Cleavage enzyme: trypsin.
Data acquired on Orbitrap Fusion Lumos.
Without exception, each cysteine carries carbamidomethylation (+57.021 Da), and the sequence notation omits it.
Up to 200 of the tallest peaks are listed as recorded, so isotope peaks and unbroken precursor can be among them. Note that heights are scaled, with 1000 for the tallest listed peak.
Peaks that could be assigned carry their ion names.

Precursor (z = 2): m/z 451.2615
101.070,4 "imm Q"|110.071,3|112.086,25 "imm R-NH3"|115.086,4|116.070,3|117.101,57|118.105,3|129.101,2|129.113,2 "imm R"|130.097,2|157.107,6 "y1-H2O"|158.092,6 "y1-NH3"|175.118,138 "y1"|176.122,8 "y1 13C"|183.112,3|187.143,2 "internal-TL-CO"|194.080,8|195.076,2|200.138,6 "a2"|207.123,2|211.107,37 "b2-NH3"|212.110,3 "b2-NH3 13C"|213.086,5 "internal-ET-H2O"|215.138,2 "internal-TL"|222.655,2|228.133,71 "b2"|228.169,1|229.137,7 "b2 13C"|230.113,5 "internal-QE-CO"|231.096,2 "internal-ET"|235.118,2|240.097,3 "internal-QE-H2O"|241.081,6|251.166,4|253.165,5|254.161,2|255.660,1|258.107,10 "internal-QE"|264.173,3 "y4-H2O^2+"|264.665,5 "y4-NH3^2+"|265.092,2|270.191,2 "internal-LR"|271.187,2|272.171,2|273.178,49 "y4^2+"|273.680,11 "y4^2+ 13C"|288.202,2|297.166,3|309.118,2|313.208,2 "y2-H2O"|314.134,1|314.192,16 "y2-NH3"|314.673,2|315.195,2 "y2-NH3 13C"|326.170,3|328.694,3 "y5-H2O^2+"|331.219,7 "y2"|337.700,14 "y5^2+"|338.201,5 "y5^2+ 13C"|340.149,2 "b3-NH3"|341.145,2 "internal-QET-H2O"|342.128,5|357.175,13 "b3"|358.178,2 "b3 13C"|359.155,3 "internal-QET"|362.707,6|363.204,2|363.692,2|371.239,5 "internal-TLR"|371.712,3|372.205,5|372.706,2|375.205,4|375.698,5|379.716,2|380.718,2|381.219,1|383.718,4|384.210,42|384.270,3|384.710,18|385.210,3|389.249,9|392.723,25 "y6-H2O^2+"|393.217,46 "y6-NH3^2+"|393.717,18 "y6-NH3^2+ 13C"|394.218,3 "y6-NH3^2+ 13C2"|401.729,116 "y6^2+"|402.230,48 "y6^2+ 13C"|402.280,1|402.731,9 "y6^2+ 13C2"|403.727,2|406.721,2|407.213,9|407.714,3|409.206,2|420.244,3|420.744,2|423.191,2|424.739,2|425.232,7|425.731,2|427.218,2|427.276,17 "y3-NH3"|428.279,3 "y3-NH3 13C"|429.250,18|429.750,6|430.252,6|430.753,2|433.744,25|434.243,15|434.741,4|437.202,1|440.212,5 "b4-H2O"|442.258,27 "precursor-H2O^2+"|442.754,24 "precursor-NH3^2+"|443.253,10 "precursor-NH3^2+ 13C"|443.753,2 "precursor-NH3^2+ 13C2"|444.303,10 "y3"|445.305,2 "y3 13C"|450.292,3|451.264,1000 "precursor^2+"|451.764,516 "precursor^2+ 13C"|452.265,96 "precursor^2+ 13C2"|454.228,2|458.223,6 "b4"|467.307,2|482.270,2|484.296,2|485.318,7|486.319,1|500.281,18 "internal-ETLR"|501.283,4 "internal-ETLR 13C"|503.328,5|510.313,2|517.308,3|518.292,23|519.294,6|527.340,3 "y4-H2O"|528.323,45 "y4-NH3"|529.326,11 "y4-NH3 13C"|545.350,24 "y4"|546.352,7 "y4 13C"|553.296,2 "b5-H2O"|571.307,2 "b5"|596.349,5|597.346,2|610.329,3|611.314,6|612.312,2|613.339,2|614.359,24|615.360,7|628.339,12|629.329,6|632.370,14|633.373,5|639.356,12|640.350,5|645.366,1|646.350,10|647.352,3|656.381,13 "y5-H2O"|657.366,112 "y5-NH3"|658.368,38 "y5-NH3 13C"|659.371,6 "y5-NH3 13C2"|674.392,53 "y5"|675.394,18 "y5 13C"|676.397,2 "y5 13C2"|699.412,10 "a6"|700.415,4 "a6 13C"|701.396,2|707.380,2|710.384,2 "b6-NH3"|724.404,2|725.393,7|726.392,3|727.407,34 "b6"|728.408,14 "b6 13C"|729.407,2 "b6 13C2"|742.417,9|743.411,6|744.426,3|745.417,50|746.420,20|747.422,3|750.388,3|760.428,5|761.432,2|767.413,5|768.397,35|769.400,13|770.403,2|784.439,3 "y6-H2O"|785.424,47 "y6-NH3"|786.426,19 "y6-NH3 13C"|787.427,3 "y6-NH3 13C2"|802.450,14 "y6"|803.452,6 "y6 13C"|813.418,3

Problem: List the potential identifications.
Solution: VQETLRR
Estimated probability: 99%

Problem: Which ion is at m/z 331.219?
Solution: At m/z 331.219: y2, corresponding to the last 2 residues (RR), charge 1+.

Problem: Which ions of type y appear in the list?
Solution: y1, y2, y3, y4, y5 and y6.

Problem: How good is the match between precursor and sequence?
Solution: We calculate m/z 451.2643, so the error is -6.3 ppm.

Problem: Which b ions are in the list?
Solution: b2, b3, b4, b5 and b6.